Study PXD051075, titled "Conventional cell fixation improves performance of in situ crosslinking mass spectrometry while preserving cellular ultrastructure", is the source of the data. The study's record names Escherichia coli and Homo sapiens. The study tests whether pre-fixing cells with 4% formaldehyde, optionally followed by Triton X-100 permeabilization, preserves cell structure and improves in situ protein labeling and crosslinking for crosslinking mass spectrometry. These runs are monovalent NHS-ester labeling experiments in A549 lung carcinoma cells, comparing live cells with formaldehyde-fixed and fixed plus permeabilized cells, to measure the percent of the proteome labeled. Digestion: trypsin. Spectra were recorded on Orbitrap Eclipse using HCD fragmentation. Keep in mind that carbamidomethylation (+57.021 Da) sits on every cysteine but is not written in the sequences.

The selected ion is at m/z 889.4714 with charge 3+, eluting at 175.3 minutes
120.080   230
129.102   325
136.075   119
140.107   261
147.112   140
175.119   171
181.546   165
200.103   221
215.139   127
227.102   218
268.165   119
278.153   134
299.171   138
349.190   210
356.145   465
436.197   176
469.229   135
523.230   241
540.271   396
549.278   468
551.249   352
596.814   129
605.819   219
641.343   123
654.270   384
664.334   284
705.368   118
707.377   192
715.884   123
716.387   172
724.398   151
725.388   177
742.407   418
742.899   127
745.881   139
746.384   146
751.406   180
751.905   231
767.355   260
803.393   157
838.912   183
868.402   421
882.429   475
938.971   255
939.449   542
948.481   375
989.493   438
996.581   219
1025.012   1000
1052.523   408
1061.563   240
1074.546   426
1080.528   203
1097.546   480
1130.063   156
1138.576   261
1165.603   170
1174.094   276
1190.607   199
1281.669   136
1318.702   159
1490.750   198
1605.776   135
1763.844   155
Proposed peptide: KLAK[Propionyl]TQGNVFATDAILATLMSCTR (25%); else K[Propionyl]LAKTQGNVFATDAILATLMSCTR (10%)
Precursor neutral mass: 2665.392 Da
Assigned peaks (first sequence): 120.080 -> imm(F), 175.119 -> y1+, 436.197 -> y3+, 523.230 -> y4+, 654.270 -> y5+, 707.377 -> b13-NH3++, 715.884 -> b13++, 716.387 -> b13++ iso1, 742.407 -> b14-H2O++, 742.899 -> b14-NH3++, 751.406 -> b14++, 751.905 -> b14++ iso1, 767.355 -> y6+, 868.402 -> y7+, 939.449 -> y8+, 996.581 -> b9+, 1052.523 -> y9+, 1165.603 -> y10+